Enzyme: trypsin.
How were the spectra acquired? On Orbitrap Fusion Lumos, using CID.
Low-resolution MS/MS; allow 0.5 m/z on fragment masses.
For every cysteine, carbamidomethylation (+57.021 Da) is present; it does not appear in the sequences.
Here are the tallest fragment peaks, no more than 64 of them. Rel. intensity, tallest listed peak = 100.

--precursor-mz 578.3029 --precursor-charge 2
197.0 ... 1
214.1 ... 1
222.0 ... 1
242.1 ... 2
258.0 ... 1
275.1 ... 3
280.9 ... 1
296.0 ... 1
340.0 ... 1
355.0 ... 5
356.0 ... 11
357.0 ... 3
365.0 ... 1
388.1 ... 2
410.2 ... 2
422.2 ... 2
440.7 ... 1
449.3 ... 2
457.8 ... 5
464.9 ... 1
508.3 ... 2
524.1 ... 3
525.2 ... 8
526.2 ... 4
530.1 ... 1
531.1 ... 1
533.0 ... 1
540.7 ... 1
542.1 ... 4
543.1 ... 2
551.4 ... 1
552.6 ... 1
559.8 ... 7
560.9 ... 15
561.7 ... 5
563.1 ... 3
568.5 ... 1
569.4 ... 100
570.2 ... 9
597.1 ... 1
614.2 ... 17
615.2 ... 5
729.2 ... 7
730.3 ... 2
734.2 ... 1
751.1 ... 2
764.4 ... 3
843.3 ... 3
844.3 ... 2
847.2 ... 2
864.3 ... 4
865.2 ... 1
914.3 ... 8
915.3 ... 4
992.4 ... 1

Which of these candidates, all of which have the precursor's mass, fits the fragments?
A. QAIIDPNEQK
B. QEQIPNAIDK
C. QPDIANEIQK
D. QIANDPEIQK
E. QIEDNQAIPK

Candidate D.

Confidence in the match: 99%
Ion assignments:
242.1	b2
275.1	y2
356.0	y6-H2O^2
457.8	y8^2
524.1	b5-H2O
525.2	b5-NH3
526.2	b5-NH3 isotope
542.1	b5
543.1	b5 isotope
569.4	precursor-H2O^2
614.2	y5
615.2	y5 isotope
729.2	y6
730.3	y6 isotope
843.3	y7
844.3	y7 isotope
864.3	b8-NH3
865.2	b8-NH3 isotope
914.3	y8
915.3	y8 isotope